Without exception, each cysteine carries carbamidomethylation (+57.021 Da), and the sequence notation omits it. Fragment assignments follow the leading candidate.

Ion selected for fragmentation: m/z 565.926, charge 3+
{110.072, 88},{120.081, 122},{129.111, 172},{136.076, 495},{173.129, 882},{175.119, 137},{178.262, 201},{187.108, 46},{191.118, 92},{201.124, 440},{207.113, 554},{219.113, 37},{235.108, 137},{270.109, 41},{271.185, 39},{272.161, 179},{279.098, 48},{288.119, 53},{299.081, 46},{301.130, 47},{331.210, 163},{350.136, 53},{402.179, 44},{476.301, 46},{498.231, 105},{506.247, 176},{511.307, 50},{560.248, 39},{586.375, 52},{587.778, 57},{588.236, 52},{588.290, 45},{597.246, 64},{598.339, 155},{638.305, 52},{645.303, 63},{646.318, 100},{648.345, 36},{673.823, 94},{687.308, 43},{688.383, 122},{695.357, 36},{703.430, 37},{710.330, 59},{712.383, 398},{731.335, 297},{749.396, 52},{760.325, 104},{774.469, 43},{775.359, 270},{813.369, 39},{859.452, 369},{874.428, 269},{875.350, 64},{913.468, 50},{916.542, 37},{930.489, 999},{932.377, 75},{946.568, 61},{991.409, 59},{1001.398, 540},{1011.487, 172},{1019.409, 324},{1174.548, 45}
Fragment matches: y1 (175.119), y3 (331.210), y6 (646.318), y7 (775.359), y8 (874.428), y9 (1011.487), y9^2 (506.247), y10 (1174.548), y10^2 (587.778), y11^2 (638.305), y12^2 (673.823), y13^2 (731.335), b2 (235.108), b3 (350.136), a2 (207.113), precursor-17^3 (560.248), int. DAT-18 (270.109), int. DAT (288.119), int. TYH (402.179), Imm-H (110.072), Imm-Y (136.076)
Top hit: AYDATYHVEAEDVGR (prob. 0.99)
Elemental formula: C73H106N20O27
Calculated monoisotopic mass: 1694.7536 Da
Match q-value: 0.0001
Source protein: PhoH-like protein (phoH, Q2KD89)
Species: Rhizobium etli
Precursor neutral mass: 1694.756 Da
Residues the ladder does not order: A1-Y2, A10-D12, V13-G14

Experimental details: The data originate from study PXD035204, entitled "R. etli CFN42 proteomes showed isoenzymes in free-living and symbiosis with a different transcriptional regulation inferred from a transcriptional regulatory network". In terms of species, the sample is from Rhizobium etli CFN 42. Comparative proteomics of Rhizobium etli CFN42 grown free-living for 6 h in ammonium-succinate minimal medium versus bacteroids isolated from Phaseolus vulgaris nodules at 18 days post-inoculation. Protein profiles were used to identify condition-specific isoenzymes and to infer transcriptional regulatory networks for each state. Recorded for this sample: strain: CFN42; material: free-living cells; setting: free-living culture; time: 6 h growth; medium: minimal medium with ammonium chloride and succinate. Proteolytic enzyme: trypsin. Instrument = LTQ; fragmentation = HCD.